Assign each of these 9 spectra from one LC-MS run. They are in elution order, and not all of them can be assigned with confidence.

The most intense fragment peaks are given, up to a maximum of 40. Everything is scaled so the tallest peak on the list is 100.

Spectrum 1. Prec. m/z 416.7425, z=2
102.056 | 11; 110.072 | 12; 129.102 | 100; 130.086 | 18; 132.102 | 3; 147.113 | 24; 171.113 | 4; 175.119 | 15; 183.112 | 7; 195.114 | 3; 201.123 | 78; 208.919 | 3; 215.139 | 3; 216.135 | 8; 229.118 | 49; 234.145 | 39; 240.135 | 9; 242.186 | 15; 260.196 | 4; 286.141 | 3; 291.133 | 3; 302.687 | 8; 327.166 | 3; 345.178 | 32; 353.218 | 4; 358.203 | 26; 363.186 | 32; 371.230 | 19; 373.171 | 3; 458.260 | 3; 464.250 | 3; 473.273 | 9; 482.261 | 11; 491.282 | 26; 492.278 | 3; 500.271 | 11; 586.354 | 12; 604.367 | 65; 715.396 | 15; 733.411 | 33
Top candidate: VELKESK
How sure: near certain, 99%
Other candidates: -
Mods: none | Error: +0.3 ppm | Protein match: Lipopolysaccharide-binding protein (LBP, P18428) | Precursor neutral mass: 831.470 Da
Peak assignments: {"102.056": "immonium E", "129.102": "y(1)-H2O", "130.086": "y(1)-NH3", "147.113": "y(1)", "201.123": "a(2)", "216.135": "y(2)-H2O", "229.118": "b(2)", "234.145": "y(2)", "242.186": "internal LK", "302.687": "y(5)^2", "345.178": "y(3)-H2O", "353.218": "internal ELK-H2O", "358.203": "y(6)-H2O^2", "363.186": "y(3)", "371.230": "internal ELK", "458.260": "internal LKES", "473.273": "y(4)-H2O", "491.282": "y(4)", "500.271": "internal ELKE", "586.354": "y(5)-H2O", "604.367": "y(5)", "715.396": "y(6)-H2O", "733.411": "y(6)"}

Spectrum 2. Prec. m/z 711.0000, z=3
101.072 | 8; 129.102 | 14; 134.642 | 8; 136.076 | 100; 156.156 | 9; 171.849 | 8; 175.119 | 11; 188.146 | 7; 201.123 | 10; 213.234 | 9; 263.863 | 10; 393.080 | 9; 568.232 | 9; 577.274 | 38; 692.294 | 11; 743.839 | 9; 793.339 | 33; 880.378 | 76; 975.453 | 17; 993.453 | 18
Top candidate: TTQKEVC(+57.02)GAYLSTDWSER
How sure: very likely, 90%
Other candidates: -
Mods: carbamidomethylation on C7 | Error: +4.4 ppm | Protein match: TBC1 domain family member 24 (TBC1D24, Q9ULP9) | Precursor neutral mass: 2129.978 Da
Peak assignments: {"101.072": "immonium Q", "136.076": "immonium Y", "175.119": "y(1)", "201.123": "internal LS", "577.274": "y(4)", "692.294": "y(5)", "793.339": "y(6)", "880.378": "y(7)", "975.453": "b(9)", "993.453": "y(8)"}

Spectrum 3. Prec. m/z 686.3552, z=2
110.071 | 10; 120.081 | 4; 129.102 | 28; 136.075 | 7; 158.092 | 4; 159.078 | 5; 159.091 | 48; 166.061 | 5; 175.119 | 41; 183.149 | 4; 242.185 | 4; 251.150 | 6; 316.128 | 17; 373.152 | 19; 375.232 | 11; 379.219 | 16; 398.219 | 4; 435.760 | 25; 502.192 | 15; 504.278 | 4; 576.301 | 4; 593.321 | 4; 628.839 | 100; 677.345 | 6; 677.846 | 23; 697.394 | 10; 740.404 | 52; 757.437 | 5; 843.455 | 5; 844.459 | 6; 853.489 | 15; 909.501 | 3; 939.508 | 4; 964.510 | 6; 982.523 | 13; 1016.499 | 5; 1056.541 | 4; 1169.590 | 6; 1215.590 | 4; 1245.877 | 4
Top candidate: DAWEIPRESLR
How sure: near certain, 99%
Other candidates: -
Mods: none | Error: +1.2 ppm | Precursor neutral mass: 1370.696 Da
Peak assignments: {"158.092": "y(1)-NH3", "159.078": "a(2)", "159.091": "immonium W", "175.119": "y(1)", "316.128": "internal WE", "373.152": "b(3)", "375.232": "y(3)", "379.219": "y(6)^2", "435.760": "y(7)^2", "502.192": "b(4)", "504.278": "y(4)", "593.321": "y(9)^2", "628.839": "y(10)^2", "677.345": "parent-H2O^2", "677.846": "parent-NH3^2", "740.404": "y(6)-NH3", "757.437": "y(6)", "853.489": "y(7)-NH3", "982.523": "y(8)-NH3"}

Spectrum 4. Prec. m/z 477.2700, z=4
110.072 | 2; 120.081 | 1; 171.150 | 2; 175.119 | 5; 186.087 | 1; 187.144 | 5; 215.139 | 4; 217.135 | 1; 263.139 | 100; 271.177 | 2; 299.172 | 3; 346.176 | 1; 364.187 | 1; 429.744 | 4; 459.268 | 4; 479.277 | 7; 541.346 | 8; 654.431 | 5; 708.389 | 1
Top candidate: LLHDSGLNVVVLEARDR
How sure: toss-up, 60%
Other candidates: -
Precursor neutral mass: 1905.051 Da
Peak assignments: {"110.072": "immonium H", "175.119": "y(1)", "429.744": "y(7)^2", "479.277": "y(8)^2"}

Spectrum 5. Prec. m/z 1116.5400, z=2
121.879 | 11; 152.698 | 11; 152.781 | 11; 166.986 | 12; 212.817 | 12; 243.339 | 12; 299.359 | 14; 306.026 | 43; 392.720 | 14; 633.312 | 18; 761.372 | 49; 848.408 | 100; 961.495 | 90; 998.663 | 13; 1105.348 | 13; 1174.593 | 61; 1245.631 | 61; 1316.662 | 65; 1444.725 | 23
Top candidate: ELSENSQQAANVLSGAC(+57.02)GLQR
How sure: very likely, 90%
Other candidates: -
Mods: carbamidomethylation on C17 | Error: +2.4 ppm | Protein match: Acyl-coenzyme A synthetase ACSM2A, mitochondrial (ACSM2A, Q08AH3) | Precursor neutral mass: 2231.065 Da
Peak assignments: {"633.312": "y(5)", "761.372": "y(7)", "848.408": "y(8)", "961.495": "y(9)", "1174.593": "y(11)", "1245.631": "y(12)", "1316.662": "y(13)", "1444.725": "y(14)"}

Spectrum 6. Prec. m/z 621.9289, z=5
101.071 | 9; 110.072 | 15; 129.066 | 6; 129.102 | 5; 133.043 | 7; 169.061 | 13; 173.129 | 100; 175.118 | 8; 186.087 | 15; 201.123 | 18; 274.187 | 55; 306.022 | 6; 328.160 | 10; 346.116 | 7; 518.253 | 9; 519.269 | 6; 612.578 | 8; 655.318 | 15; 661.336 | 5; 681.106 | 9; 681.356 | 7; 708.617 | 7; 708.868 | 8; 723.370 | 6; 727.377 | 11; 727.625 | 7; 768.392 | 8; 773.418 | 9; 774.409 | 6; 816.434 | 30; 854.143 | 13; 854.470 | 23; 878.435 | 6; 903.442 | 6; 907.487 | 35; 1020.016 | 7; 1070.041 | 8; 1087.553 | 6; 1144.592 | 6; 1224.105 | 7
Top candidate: TVGQC(+57.02)LETTAQRVPEREALVVLHEDVR
How sure: very likely, 90%
Other candidates: -
Mods: carbamidomethylation on C5 | Error: +1.4 ppm | Protein match: Medium-chain acyl-CoA ligase ACSF2, mitochondrial (ACSF2, Q96CM8) | Precursor neutral mass: 3104.608 Da
Peak assignments: {"101.071": "immonium Q", "110.072": "immonium H", "133.043": "immonium C(cam)", "173.129": "a(2)", "175.118": "y(1)", "186.087": "internal GQ", "201.123": "b(2)", "274.187": "y(2)", "328.160": "y(5)^2", "346.116": "internal GQC(+57.02)", "518.253": "y(4)", "655.318": "y(5)", "768.392": "y(6)", "773.418": "y(20)^3", "774.409": "y(13)-NH3^2", "816.434": "y(21)^3", "854.143": "y(22)^3", "854.470": "y(22)^3 M+1", "907.487": "y(23)^3"}

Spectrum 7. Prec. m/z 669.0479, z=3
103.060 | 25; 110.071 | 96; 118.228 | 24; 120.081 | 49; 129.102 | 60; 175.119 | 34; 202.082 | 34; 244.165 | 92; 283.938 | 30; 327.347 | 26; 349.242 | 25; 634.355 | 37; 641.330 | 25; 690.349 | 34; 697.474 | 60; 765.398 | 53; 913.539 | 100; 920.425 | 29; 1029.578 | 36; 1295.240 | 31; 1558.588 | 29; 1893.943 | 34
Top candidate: GVLHQVMVLDSEALRIPK
How sure: very likely, 90%
Other candidates: -
Mods: none | Error: +1.4 ppm | Protein match: DnaJ homolog subfamily C member 11 (DNAJC11, Q9NVH1) | Precursor neutral mass: 2004.122 Da
Peak assignments: {"110.071": "immonium H", "129.102": "a(2)", "244.165": "y(2)", "349.242": "y(6)^2", "634.355": "b(6)", "690.349": "b(13)^2", "697.474": "y(6)", "765.398": "b(7)", "913.539": "y(8)"}

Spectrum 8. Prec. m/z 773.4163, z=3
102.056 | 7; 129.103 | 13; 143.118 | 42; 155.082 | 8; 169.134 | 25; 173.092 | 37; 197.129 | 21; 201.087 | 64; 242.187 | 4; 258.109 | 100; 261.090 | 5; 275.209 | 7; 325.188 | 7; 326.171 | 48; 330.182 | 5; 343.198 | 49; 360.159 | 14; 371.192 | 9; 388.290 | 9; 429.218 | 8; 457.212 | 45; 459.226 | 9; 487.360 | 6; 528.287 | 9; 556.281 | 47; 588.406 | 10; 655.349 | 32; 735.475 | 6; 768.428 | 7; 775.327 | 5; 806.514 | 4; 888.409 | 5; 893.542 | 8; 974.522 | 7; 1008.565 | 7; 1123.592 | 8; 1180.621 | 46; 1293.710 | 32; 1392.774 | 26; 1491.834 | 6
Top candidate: AEGIPVEMVVIGDDSAFTVLKK
How sure: near certain, 99%
Other candidates: -
Mods: none | Error: +1.4 ppm | Protein match: Triokinase/FMN cyclase (TKFC, Q3LXA3) | Precursor neutral mass: 2317.227 Da
Peak assignments: {"102.056": "immonium E", "129.103": "y(1)-H2O", "169.134": "internal PV-CO", "173.092": "a(2)", "197.129": "internal PV", "201.087": "b(2)", "242.187": "internal LK", "258.109": "b(3)", "261.090": "internal EM", "275.209": "y(2)", "326.171": "internal PVE", "330.182": "internal MVV", "343.198": "a(4)", "360.159": "internal VEM", "371.192": "b(4)", "388.290": "y(3)", "457.212": "internal PVEM", "459.226": "internal VEMV", "487.360": "y(4)", "556.281": "internal PVEMV", "588.406": "y(5)", "655.349": "internal PVEMVV", "735.475": "y(6)", "806.514": "y(7)", "893.542": "y(8)", "974.522": "y(18)^2", "1008.565": "y(9)", "1123.592": "y(10)", "1180.621": "y(11)", "1293.710": "y(12)", "1392.774": "y(13)", "1491.834": "y(14)"}

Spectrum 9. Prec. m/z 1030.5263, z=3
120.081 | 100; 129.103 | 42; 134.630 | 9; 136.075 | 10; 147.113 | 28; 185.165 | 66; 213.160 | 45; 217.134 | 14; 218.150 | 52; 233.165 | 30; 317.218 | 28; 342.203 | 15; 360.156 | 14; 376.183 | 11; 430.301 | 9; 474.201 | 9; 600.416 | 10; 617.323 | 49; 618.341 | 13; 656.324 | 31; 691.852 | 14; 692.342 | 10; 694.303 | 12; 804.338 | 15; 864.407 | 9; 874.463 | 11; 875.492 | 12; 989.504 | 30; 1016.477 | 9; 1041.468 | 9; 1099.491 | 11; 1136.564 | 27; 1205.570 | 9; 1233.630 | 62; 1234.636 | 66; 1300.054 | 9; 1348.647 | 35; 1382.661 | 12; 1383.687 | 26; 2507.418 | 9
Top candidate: LVEYLKESSFDAVFLDPFDNC(+57.02)GLIVAK
How sure: near certain, 99%
Other candidates: -
Mods: carbamidomethylation on C21 | Error: +3.3 ppm | Protein match: UDP-glucuronosyltransferase 1A9 (UGT1A9, O60656) | Precursor neutral mass: 3088.557 Da
Peak assignments: {"120.081": "immonium F", "129.103": "y(1)-H2O", "136.075": "immonium Y", "147.113": "y(1)", "185.165": "a(2)", "213.160": "b(2)", "218.150": "y(2)", "317.218": "y(3)", "342.203": "b(3)", "360.156": "internal DPF", "376.183": "internal FLD", "430.301": "y(4)", "474.201": "internal PFDN", "600.416": "y(6)", "617.323": "y(11)^2", "618.341": "b(5)", "656.324": "b(11)^2", "691.852": "b(12)^2", "875.492": "b(7)", "989.504": "y(9)", "1136.564": "y(10)", "1233.630": "y(11)", "1234.636": "y(11) M+1", "1348.647": "y(12)", "1382.661": "b(12)"}

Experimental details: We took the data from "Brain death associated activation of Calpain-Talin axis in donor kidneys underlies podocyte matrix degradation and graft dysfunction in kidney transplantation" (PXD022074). Sample origin: Homo sapiens. Recorded for this sample: run type: fraction series; material: kidney cortex biopsy, pooled; fraction: gel slice 12. Digestion of the proteins employed trypsin. MS/MS acquired on Q Exactive HF.